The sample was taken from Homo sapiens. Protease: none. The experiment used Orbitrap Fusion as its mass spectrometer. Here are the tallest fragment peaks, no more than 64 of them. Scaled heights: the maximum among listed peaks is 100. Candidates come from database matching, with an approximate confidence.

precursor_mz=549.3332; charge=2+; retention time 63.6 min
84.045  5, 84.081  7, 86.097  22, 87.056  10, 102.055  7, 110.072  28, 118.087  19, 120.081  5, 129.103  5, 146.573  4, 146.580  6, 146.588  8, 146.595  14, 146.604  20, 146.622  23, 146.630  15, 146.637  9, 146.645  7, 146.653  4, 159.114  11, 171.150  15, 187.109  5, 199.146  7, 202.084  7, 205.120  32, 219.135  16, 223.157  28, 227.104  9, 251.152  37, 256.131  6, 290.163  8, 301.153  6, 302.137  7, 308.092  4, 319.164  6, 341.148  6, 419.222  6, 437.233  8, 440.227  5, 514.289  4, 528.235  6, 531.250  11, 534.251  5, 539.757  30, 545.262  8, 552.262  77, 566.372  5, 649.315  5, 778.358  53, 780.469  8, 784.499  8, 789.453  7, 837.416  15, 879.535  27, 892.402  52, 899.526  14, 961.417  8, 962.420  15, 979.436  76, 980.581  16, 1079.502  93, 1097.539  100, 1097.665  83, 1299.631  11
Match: ILNPKDVISV
Posterior probability: 0.70
Neutral mass: 1096.652 Da
What each peak is:
1097.665 → p
205.120 → y2
86.097 → imm(L/I)
118.087 → y1
980.581 → b9
87.056 → imm(N)
780.469 → b7
84.081 → imm(K-NH3)
566.372 → b5
187.109 → y2-H2O
514.289 → y5-H2O
Probably co-isolated: HLWDPENSV (2+), giving b2 251.152, y3 319.164, b3 437.233, y5 545.262, b4 552.262, b5 649.315, b6 778.358, b7 892.402, b8 979.436